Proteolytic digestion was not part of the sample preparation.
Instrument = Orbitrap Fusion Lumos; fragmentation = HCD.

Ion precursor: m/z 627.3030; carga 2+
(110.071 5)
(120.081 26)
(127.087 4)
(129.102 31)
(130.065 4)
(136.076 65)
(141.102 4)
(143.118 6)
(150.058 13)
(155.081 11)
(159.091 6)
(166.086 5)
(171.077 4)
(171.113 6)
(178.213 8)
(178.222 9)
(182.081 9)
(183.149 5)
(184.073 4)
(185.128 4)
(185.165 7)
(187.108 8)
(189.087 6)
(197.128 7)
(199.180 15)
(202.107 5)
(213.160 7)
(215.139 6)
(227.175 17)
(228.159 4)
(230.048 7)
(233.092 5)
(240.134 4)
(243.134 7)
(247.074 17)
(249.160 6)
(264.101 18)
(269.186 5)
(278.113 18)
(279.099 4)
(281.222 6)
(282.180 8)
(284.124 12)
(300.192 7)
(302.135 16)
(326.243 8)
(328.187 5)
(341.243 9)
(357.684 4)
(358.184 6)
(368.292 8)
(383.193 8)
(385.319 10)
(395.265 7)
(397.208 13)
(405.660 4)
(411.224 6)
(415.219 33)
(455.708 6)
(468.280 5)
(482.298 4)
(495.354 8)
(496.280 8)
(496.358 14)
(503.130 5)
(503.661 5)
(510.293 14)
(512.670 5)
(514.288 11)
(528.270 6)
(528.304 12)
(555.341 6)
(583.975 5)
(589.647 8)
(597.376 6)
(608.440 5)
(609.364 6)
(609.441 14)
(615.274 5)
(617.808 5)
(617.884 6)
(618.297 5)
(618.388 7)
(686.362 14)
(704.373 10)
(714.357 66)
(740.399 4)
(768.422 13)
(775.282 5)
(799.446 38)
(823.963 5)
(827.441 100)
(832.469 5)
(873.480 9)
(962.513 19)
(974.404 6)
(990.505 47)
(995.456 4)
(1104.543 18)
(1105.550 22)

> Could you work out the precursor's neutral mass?
The expression (m/z − 1.00728) × 2 evaluates to 1252.591 Da.

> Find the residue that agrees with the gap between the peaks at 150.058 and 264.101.
Taking the difference yields 114.043, in agreement with asparagine (N), residue mass 114.043.

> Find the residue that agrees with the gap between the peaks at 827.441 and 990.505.
The gap amounts to 163.064; the matching residue is tyrosine (Y) at residue mass 163.063.

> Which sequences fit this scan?
REELWIYNM
Probability: 98%

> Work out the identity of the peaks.
150.058	y1
264.101	y2
714.357	b5
357.684	b5^2
827.441	b6
990.505	b7
1104.543	b8
247.074	y2-NH3
686.362	a5
799.446	a6
962.513	a7
618.297	precursor-H2O^2
136.076	Imm-Y
159.091	Imm-W
1105.550	b8 M+1

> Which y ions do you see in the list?
y1 and y2.